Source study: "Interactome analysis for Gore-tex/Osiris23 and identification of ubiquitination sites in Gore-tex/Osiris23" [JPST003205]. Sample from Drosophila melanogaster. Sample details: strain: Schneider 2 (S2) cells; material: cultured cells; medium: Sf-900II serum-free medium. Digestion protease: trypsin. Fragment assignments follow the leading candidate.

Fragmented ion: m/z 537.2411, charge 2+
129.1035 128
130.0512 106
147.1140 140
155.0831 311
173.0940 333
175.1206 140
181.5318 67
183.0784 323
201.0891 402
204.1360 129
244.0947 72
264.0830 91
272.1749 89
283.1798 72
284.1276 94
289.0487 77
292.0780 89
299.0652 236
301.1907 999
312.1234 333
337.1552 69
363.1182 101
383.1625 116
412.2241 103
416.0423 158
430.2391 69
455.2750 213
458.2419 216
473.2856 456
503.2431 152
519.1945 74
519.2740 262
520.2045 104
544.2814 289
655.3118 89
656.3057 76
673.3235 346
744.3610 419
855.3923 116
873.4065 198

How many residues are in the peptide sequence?
10 residues long.

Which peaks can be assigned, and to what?
y1 147.1140
y2 204.1360
y3 301.1907
y4 430.2391
y5 544.2814
y6 673.3235
y7 744.3610
y8 873.4065
b2 201.0891
y1-H2O 129.1035
y3-H2O 283.1798
y4-H2O 412.2241
y6-H2O 655.3118
y8-H2O 855.3923
b2-H2O 183.0784
b3-H2O 312.1234
b4-H2O 383.1625
a2 173.0940
int. PG 155.0831
int. EN 244.0947
int. EPG 284.1276

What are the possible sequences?
EAEAENEPGK
Match probability: 99%
Not ruled out: none

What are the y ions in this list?
y1, y2, y3, y4, y5, y6, y7 and y8.

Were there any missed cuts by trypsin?
None present.

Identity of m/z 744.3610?
Ion: y7. m/z: 744.3610. Corresponds to the last 7 residues (AENEPGK), charge 1+.

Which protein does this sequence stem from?
Ribosome biogenesis regulatory protein (CG32409, Q8MR24), residues 313 to 322; number of other genes with the same peptide: 1.